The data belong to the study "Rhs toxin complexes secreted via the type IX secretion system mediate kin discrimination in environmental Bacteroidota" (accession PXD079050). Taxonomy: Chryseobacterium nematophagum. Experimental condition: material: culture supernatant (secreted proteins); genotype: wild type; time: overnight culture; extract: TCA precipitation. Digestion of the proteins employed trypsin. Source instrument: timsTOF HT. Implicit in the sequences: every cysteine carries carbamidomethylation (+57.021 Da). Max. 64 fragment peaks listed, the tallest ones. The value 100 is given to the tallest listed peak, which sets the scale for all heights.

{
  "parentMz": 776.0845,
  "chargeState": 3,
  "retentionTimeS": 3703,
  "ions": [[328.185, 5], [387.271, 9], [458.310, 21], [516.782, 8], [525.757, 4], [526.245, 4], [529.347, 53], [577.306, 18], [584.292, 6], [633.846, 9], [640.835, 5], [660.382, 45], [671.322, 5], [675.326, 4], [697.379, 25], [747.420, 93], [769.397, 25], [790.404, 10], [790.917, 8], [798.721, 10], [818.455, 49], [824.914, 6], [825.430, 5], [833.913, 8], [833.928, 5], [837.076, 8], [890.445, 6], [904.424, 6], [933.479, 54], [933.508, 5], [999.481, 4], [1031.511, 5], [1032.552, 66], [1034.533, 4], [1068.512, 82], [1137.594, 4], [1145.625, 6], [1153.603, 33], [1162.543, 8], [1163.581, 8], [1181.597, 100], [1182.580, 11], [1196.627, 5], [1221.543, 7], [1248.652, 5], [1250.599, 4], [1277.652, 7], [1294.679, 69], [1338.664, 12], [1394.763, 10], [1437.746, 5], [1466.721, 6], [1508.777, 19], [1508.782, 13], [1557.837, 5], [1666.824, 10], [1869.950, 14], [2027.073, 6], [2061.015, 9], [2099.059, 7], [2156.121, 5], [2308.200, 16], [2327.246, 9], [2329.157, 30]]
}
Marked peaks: 328.185 [int. IVD], 387.271 [y3], 458.310 [y4], 516.782 [y10^2], 525.757 [b10-18^2], 526.245 [b10-17^2], 529.347 [y5], 660.382 [y6], 697.379 [b13^2], 747.420 [y7], 769.397 [b7], 790.404 [b15^2], 818.455 [y8], 824.914 [b16-18^2], 833.928 [b16^2], 890.445 [b17-18^2], 933.479 [y9], 1032.552 [y10], 1068.512 [b10], 1145.625 [y11], 1153.603 [a11], 1163.581 [b11-18], 1181.597 [b11], 1277.652 [b12-17], 1294.679 [b12], 1508.777 [b14], 1557.837 [y15], 2156.121 [y20]
Interpretation: GITNFHVPSDIIVDASMAALVR
Probability: 0.99
Other contenders: none close
PTMs: none | Molecular formula: C103H168N28O31S | Precursor mass error: +7.1 ppm | Bond coverage: 12 of 21 | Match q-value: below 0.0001 | Observed mass: 2325.232 Da